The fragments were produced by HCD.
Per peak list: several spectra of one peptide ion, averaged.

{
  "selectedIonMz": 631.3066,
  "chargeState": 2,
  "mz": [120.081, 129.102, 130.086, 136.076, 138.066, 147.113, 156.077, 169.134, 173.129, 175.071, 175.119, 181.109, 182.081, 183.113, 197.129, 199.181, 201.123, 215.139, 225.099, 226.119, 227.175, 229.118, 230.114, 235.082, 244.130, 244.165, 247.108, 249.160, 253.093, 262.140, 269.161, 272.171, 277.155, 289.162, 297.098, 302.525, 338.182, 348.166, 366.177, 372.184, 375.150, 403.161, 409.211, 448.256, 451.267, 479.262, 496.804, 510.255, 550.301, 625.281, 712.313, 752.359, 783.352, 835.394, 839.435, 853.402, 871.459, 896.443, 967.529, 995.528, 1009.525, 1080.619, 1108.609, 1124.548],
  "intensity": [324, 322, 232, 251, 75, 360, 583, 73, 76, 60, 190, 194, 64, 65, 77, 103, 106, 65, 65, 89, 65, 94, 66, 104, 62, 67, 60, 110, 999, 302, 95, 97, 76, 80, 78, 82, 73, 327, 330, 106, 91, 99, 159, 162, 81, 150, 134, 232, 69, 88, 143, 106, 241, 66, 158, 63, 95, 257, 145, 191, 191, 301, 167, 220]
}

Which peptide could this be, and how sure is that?
HDIIASDTFDK, confident

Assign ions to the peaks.
120.081: imm(F), 129.102: y1-H2O, 130.086: y1-NH3, 147.113: y1, 199.181: int(II-CO), 201.123: int(DI-CO), 225.099: a2, 227.175: int(II), 229.118: int(DI), 235.082: b2-H2O, 244.130: y2-H2O, 253.093: b2, 262.140: y2, 338.182: a3, 348.166: b3-H2O, 366.177: b3, 375.150: int(ASDT), 409.211: y3, 451.267: a4, 479.262: b4, 510.255: y4, 550.301: b5, 625.281: y5, 712.313: y6, 752.359: b7, 783.352: y7, 835.394: b8-H2O, 853.402: b8, 896.443: y8, 1009.525: y9, 1124.548: y10

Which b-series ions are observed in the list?
b2, b3, b4, b5, b7 and b8.

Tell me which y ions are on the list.
y1, y2, y3, y4, y5, y6, y7, y8, y9 and y10.

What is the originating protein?
Periplasmic chaperone Spy (spy, P77754), residues 88 to 98.

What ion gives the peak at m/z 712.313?
The signal at m/z 712.313 is annotated y6: the last 6 residues (SDTFDK), charge 1+.